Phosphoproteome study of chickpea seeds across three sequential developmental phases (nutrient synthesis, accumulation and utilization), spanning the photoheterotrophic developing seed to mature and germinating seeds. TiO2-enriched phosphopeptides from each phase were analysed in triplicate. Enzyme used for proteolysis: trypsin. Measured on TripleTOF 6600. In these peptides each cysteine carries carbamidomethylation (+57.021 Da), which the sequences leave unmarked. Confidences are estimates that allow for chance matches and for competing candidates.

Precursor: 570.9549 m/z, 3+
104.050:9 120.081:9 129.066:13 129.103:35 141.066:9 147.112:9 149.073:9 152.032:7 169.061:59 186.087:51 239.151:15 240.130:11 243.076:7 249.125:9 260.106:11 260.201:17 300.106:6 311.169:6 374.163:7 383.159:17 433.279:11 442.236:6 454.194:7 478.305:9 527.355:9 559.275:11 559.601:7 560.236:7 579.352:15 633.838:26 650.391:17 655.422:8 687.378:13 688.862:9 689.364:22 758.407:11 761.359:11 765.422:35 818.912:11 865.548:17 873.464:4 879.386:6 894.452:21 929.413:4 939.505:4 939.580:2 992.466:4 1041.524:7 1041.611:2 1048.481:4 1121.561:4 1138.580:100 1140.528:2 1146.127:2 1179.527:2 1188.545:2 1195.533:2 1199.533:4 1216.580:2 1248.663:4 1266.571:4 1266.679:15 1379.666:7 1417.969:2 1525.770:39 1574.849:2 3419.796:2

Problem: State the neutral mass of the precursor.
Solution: First m/z − 1.00728, then × 3: 1709.843 Da.

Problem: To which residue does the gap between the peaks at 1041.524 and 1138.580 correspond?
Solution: The spacing of 97.056 matches proline (P), whose residue mass is 97.053.

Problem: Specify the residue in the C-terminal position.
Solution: Lysine, K.

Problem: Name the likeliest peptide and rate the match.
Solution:
#1 GQMQKPFEDATFALK: 0.99

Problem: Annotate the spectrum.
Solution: F immonium = 120.08 | y1-H2O = 129.10 | y1 = 147.11 | b2-NH3 = 169.06 | b2 = 186.09 | int. TF = 249.13 | int. QM = 260.11 | y2 = 260.20 | b3-NH3 = 300.11 | y4 = 478.31 | int. PFEDA = 560.24 | y5 = 579.35 | y11^2 = 633.84 | y6 = 650.39 | y12-H2O^2 = 688.86 | y12-NH3^2 = 689.36 | y7 = 765.42 | y14-NH3^2 = 818.91 | y8 = 894.45 | b8-NH3 = 929.41 | y9 = 1041.52 | y10-NH3 = 1121.56 | y10 = 1138.58 | y11-H2O = 1248.66 | y11 = 1266.68 | y13 = 1525.77

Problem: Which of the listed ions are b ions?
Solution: b2.

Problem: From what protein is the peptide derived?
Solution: Peptidyl-prolyl cis-trans isomerase (LOC101491085, A0A1S2YSU2), residues 89 to 103.